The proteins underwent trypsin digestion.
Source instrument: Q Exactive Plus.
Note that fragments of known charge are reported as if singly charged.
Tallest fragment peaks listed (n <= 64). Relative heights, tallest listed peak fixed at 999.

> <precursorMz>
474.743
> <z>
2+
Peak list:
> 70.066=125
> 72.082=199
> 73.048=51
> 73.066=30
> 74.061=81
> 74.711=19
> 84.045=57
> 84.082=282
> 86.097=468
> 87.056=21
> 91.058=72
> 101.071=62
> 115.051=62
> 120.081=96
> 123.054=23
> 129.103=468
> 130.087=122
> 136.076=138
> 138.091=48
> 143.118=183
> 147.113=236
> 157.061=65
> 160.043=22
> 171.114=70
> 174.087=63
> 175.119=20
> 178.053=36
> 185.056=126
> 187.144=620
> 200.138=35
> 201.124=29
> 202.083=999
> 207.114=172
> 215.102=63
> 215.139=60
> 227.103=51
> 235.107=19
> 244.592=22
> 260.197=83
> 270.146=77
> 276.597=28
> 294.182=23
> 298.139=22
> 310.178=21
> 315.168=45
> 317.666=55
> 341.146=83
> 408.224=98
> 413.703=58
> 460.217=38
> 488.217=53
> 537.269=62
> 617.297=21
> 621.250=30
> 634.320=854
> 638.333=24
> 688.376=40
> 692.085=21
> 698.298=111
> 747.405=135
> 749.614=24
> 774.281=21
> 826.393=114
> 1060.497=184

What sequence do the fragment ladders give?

The precursor ion at m/z 474.743 carries charge 2+, so its neutral mass is 947.471 Da.

y series, C-terminal end first, starting from the mass of water plus a proton (19.018):
y1 147.113: +128.095 = K
y2 294.182: +147.069 = F
y3 408.224: +114.042 = N
y4 537.269: +129.045 = E
y5 634.320: +97.051 = P
y6 747.405: +113.085 = L/I
Subtracting the last y ion from MH+: 201.07 = perhaps N + S (order unknown)

b series (read from the N-terminus; start 1.007, a proton):
b2 202.083: +201.076 = perhaps N + S (order unknown)
b3 315.168: +113.085 = L/I

From these steps alone: {201.076}LPENFK. Leu and Ile weigh the same, so both are written L.

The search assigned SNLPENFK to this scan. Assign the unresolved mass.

SN accounts for the 201.076 gap (calc. 201.075).
Whole peptide: calculated 947.471 Da, measured 947.471.

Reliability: firm
What each peak is: y1 147.113, y2 294.182, y3 408.224, y4 537.269, y5 634.320, y5^2+ 317.666, y6 747.405, b2 202.083, b3 315.168, y1-18 129.103, y1-17 130.087, y5-17 617.297, b2-17 185.056, b3-17 298.139, a2 174.087, int PE 227.103, int PEN 341.146, int PENF 488.217, imm(P) 70.066, imm(E-18) 84.045, imm(K-17) 84.082, imm(L/I) 86.097, imm(N) 87.056, imm(F) 120.081